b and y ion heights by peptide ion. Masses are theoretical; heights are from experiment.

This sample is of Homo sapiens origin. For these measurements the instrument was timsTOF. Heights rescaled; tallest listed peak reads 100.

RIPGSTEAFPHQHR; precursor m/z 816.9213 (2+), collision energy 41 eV
  [440.2365,100] = y3+
  [612.3464,95] = b6+
  [674.3481,29] = y5+
  [741.3890,50] = b7+
  [812.4261,46] = b8+
  [892.4537,59] = y7+
  [1021.4962,36] = y8+

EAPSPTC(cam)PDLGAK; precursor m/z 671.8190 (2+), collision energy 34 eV
  [385.1718,100] = b4+
  [600.3351,20] = y6+
  [760.3658,48] = y7+
  [861.4135,72] = y8+
  [958.4662,59] = y9+
  [1045.4983,79] = y10+
  [1142.5510,41] = y11+

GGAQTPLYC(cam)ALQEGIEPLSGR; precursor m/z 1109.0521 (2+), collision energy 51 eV
  [319.1725,45] = y3+
  [415.1936,63] = b5+
  [529.3093,91] = y5+
  [625.3304,42] = b7+
  [658.3519,90] = y6+
  [788.3937,52] = b8+
  [828.4574,12] = y8+
  [957.5000,95] = y9+
  [1019.4615,100] = b10+
  [1085.5586,67] = y10+

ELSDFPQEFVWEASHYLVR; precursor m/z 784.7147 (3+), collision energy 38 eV
  [330.1660,95] = b3+
  [445.1929,45] = b4+
  [550.3348,13] = y4+
  [687.3937,17] = y5+
  [703.8644,68] = y11++
  [768.3857,100] = y12++
  [774.4257,36] = y6+
  [832.4150,34] = y13++
  [845.4628,38] = y7+
  [880.9414,73] = y14++
  [974.5054,16] = y8+
  [1160.5847,21] = y9+

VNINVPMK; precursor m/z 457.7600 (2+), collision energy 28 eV
  [214.1186,62] = b2+
  [278.1533,24] = y2+
  [327.2027,36] = b3+
  [375.2061,100] = y3+
  [441.2456,51] = b4+
  [474.2745,66] = y4+
  [588.3174,45] = y5+
  [701.4014,49] = y6+
  [815.4444,54] = y7+

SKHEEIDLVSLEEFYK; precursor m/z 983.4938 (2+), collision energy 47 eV
  [216.1343,100] = b2+
  [353.1932,51] = b3+
  [715.3297,37] = y5+
  [724.3624,57] = b6+
  [828.4138,22] = y6+
  [839.3893,18] = b7+
  [915.4458,29] = y7+
  [1014.5142,30] = y8+
  [1051.5419,35] = b9+
  [1138.5739,17] = b10+
  [1242.6252,66] = y10+
  [1251.6580,29] = b11+

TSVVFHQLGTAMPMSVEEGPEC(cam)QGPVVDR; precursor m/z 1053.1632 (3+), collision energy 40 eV
  [288.1554,92] = b3+
  [290.1459,29] = y2+
  [389.2143,100] = y3+
  [578.7744,65] = y10++
  [585.3355,33] = y5+
  [607.2852,39] = y11++
  [636.8239,56] = b12++
  [642.3569,28] = y6+
  [685.3503,49] = b13++
  [736.3278,82] = y13++
  [794.3865,51] = b15++
  [829.3779,5] = y15++
  [843.9207,37] = b16++
  [908.4420,70] = b17++
  [930.4462,15] = y8+
  [943.4246,49] = y17++
  [969.5153,38] = b9+
  [972.9633,57] = b18++
  [1001.4741,27] = b19++
  [1008.9448,18] = y18++
  [1050.0005,51] = b20++
  [1070.5629,11] = b10+
  [1094.9872,47] = y20++
  [1141.6000,30] = b11+
  [1156.5415,21] = y10+
  [1213.5630,42] = y11+
  [1258.5664,28] = b23++
  [1272.6405,42] = b12+
  [1342.6056,14] = y12+
  [1386.1329,27] = y25++

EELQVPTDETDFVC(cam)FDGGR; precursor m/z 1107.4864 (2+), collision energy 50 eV
  [404.1888,45] = y4+
  [500.2351,54] = b4+
  [599.3035,100] = b5+
  [711.2879,47] = y6+
  [810.3563,18] = y7+
  [912.4309,32] = b8+
  [957.4247,65] = y8+
  [1041.4735,35] = b9+
  [1404.6166,41] = b12+

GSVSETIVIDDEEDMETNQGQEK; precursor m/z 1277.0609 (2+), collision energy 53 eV
  [404.2140,94] = y3+
  [561.2515,74] = b6+
  [589.2940,46] = y5+
  [674.3356,100] = b7+
  [773.4039,54] = b8+
  [1308.5372,68] = y11+

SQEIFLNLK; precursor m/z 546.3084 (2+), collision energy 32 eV
  [216.0979,56] = b2+
  [260.1969,100] = y2+
  [345.1405,71] = b3+
  [374.2398,89] = y3+
  [487.3239,90] = y4+
  [634.3923,77] = y5+
  [747.4763,44] = y6+
  [876.5189,35] = y7+
  [1004.5775,37] = y8+

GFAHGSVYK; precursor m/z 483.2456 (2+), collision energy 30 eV
  [310.1761,51] = y2+
  [409.2445,28] = y3+
  [413.1932,54] = b4+
  [470.2146,32] = b5+
  [496.2766,35] = y4+
  [553.2980,100] = y5+
  [557.2466,52] = b6+
  [656.3151,65] = b7+
  [690.3569,90] = y6+
  [761.3940,37] = y7+
  [819.3784,18] = b8+

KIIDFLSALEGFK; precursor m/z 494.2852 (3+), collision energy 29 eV
  [332.6869,43] = y6++
  [351.2027,72] = y3+
  [470.2973,70] = b4+
  [480.2453,39] = y4+
  [593.3293,100] = y5+
  [594.3372,99] = b11++
  [617.3657,56] = b5+
  [664.3665,17] = y6+
  [730.4498,56] = b6+
  [751.3985,54] = y7+
  [817.4818,80] = b7+
  [888.5189,45] = b8+

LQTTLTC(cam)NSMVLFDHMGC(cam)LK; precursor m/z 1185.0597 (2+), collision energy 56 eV
  [477.2490,100] = y4+
  [608.2895,84] = y5+
  [745.3484,48] = y6+
  [860.3753,72] = y7+
  [1007.4437,68] = y8+
  [1120.5278,13] = y9+
  [1219.5962,51] = y10+